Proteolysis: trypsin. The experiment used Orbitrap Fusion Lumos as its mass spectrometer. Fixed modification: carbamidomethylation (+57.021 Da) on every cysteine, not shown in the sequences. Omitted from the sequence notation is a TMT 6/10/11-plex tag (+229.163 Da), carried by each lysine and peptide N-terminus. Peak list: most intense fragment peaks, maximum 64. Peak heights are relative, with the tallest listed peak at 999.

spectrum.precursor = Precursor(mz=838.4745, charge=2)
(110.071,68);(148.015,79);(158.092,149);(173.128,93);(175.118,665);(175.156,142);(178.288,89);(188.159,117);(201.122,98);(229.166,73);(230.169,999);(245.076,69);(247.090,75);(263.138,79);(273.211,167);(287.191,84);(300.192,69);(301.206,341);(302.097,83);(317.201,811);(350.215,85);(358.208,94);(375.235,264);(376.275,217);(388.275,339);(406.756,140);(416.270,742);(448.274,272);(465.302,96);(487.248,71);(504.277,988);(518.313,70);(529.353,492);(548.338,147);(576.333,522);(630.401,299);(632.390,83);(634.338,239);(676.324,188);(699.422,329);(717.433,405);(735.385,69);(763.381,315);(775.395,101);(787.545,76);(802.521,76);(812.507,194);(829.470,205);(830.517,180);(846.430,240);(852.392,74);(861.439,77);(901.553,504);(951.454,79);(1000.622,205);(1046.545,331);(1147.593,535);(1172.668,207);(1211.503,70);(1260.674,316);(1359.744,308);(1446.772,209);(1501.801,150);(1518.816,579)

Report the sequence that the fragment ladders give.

Taking the precursor at m/z 838.4745 with its charge of 2+, we get a neutral mass of 1674.934 Da.

The y series goes from the C-terminus, and its starting value is water plus a proton (19.018):
y1 175.118: +156.100 = R
y3 375.235: +200.117 = possibly L/I + S, or T + V (order not shown)
y4 504.277: +129.042 = E
y6 676.324: +172.047 = possibly D + G (order not shown)
y7 775.395: +99.071 = V
y8 846.430: +71.035 = A
y10 1046.545: +200.115 = possibly L/I + S, or T + V (order not shown)
y11 1147.593: +101.048 = T
y12 1260.674: +113.081 = L/I
y13 1359.744: +99.070 = V
MH+ minus the last y ion: 316.20 = S with the terminal +229.16

b series, read from the N-terminus, starting from a proton (1.007):
b1 317.201: +316.194 = S with the terminal +229.16
b2 416.270: +99.069 = V
b3 529.353: +113.083 = L/I
b4 630.401: +101.048 = T
b5 717.433: +87.032 = S
b6 830.517: +113.084 = L/I
b7 901.553: +71.036 = A
b8 1000.622: +99.069 = V
b10 1172.668: +172.046 = possibly D + G (order not shown)

From these steps alone: SVLTSLAV[172.046]E[200.117]R. Each L may be isoleucine.

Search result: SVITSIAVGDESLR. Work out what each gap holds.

The gap of 172.046 is GD, calculated 172.048.
The gap of 200.117 is SL, calculated 200.116.
Total: 1674.936 Da calculated, 1674.934 Da from the precursor.

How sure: 99%
Interpreted peaks:
y1	175.12
y3	375.24
y4	504.28
y6	676.32
y7	775.40
y8	846.43
y10	1046.55
y11	1147.59
y12	1260.67
y13	1359.74
b1	317.20
b2	416.27
b3	529.35
b4	630.40
b5	717.43
b6	830.52
b7	901.55
b8	1000.62
b10	1172.67
y1-NH3	158.09
y3-NH3	358.21
y4-NH3	487.25
b5-H2O	699.42
b6-H2O	812.51
a2	388.28
a6	802.52
precursor-H2O^2	829.47
internal SI-CO	173.13
internal SI	201.12
internal DE	245.08
internal GDE	302.10
intact tag	230.17